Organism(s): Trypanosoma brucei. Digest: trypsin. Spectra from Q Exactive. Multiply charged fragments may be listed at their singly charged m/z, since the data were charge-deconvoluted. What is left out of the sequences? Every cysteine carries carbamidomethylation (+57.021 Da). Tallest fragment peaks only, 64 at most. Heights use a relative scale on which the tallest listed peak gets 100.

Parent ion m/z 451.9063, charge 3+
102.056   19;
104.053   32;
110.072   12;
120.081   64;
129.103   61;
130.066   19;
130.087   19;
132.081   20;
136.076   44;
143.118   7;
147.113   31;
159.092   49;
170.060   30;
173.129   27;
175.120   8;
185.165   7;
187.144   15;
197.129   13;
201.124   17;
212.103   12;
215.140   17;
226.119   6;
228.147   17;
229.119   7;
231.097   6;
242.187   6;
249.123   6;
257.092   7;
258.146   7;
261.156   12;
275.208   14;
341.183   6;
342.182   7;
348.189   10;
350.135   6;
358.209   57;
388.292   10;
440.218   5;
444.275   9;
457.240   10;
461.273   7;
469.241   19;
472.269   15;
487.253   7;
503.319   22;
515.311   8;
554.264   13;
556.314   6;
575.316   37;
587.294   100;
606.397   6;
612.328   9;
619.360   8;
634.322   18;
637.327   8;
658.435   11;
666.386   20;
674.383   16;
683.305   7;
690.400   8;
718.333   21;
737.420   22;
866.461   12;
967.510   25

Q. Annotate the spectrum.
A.
147.113 → y1
275.208 → y2
388.292 → y3
503.319 → y4
666.386 → y5
737.420 → y6
866.461 → y7
967.510 → y8
129.103 → y1-H2O
130.087 → y1-NH3
575.316 → y10-H2O++
350.135 → AYD internal
102.056 → imm(E)
136.076 → imm(Y)
159.092 → imm(W)

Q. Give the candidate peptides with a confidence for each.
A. WSLTEAYDIKK, probability 99%